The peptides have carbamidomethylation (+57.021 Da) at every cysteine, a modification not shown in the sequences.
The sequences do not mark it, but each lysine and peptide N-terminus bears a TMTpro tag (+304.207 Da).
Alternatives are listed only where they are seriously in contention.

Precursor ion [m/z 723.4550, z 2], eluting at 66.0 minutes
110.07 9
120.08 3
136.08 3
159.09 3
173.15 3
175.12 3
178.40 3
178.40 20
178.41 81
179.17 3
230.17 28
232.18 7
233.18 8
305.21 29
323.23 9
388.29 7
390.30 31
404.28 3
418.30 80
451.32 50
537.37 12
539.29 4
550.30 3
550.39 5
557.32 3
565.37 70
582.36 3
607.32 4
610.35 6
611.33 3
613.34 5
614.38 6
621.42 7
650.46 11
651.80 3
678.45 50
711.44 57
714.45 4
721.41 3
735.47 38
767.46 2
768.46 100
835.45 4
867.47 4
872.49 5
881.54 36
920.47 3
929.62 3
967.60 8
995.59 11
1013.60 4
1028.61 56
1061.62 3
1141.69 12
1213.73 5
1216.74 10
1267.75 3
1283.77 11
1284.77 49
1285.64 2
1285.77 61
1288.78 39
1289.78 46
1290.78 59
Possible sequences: {"LFLGPYK": "99%"}
Mods: only the fixed ones
Calculated mass: 1444.8939 Da
Error: +1.1 ppm
Share of listed intensity explained: 54%
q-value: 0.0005
Organism: Homo sapiens
Measured neutral mass: 1444.895 Da
Residues the ladder does not order: none
Assigned peaks: 120.08 is imm. F, 136.08 is imm. Y, 305.21 is tag ion, 390.30 is a1, 418.30 is b1, 451.32 is y1, 537.37 is a2, 565.37 is b2, 614.38 is y2, 650.46 is a3, 678.45 is b3, 711.44 is y3, 714.45 is p-H2O^2+, 735.47 is b4, 768.46 is y4, 881.54 is y5, 967.60 is a6, 995.59 is b6, 1028.61 is y6

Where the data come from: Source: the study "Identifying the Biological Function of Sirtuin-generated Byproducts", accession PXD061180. The analysed material came from Homo sapiens. Sample details: strain: HCT116; material: cell lysate; extract: soluble fraction after 48-58 °C heat gradient; multiplexed treatments: water control, O-acetyl-ADP-ribose, ADP-ribose, nicotinamide, NAD, AMP (1 mM each). Protein digestion was performed with trypsin. Run on Orbitrap Fusion Lumos, fragmented with HCD.